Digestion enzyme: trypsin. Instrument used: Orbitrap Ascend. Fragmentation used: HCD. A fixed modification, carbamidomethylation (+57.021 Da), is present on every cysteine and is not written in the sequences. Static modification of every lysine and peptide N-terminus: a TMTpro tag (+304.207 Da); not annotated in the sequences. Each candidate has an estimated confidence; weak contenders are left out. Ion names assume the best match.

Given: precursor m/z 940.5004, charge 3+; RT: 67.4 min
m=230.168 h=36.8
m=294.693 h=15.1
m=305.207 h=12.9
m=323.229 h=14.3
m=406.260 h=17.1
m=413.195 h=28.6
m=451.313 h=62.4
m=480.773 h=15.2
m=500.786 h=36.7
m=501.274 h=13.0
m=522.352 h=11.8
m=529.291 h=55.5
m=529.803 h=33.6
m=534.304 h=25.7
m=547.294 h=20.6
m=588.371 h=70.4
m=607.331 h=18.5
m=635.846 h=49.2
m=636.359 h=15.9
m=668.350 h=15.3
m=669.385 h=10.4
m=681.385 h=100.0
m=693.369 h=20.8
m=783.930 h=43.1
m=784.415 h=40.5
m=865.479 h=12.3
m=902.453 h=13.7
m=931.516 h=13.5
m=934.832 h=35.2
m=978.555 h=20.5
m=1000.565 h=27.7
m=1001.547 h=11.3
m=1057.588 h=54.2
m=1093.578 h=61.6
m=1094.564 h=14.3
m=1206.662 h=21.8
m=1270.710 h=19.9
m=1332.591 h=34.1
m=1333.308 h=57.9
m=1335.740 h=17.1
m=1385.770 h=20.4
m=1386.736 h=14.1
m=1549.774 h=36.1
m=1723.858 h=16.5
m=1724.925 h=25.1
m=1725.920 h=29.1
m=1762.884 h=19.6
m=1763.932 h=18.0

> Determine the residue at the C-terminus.
K = lysine.

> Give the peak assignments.
451.313 y1 +K | 588.371 y2 +H | 294.693 y2(2+) | 1000.565 y6 | 500.786 y6(2+) | 1057.588 y7 +G | 529.291 y7(2+) | 607.331 y9(2+) +GV | 1270.710 y10 +G | 635.846 y10(2+) | 693.369 y11(2+) +D | 406.260 b1 +T | 681.385 b3 +QF | 865.479 b5 +PS | 978.555 b6 +L | 1093.578 b7 +D | 1206.662 b8 +I | 1549.774 b11 +EVD | 1762.884 b14 +GGV | 934.832 precursor-NH3(3+)

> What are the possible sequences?
1. TQFPSLDIEVDGGVGPDTVHK 99%

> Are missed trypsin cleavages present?
It has none.